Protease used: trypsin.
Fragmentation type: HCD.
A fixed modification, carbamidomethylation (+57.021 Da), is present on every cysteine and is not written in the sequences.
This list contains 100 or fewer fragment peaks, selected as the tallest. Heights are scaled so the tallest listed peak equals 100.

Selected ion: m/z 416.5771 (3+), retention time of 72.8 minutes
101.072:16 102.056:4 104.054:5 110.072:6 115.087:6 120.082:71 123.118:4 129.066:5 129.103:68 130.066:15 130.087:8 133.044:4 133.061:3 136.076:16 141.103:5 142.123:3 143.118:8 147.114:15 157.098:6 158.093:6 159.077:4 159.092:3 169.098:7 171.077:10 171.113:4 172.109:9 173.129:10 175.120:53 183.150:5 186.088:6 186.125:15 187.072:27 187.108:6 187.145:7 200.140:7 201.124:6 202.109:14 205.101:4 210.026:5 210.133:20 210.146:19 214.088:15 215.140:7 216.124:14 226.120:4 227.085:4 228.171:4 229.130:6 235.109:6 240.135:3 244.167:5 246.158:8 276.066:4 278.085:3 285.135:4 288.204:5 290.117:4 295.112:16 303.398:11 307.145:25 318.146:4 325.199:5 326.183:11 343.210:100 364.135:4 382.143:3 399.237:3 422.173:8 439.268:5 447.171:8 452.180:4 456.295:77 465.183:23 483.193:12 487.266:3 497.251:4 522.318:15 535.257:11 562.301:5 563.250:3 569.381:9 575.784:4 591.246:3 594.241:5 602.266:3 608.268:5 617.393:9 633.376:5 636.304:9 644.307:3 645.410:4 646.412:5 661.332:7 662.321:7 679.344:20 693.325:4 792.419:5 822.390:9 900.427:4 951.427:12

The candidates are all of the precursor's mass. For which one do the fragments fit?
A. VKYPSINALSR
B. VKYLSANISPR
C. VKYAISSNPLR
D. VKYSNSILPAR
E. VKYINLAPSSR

D, which is VKYSNSILPAR. A count of matched b and y ions gives 2 for A, 2 for B, 3 for C, 8 for D and 2 for E.

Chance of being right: 98%
Assignments: imm. Y (136.076); y1-NH3 (158.093); y3++ (172.109); y1 (175.120); b2 (228.171); y2-NH3 (229.130); y2 (246.158); y3-H2O (325.199); y3-NH3 (326.183); y3 (343.210); y4-NH3 (439.268); internal YSNS (452.180); y4 (456.295); y5 (569.381); b6-H2O (661.332); b6-NH3 (662.321); b6 (679.344)
Probable co-eluting peptide: VAKEWTLDCK, charge 3, m/z 417.21; its peaks: y1 (147.114); b2 (171.113); y2 (307.145); y3 (422.173); y4 (535.257); y5 (636.304); y6 (822.390); y7 (951.427)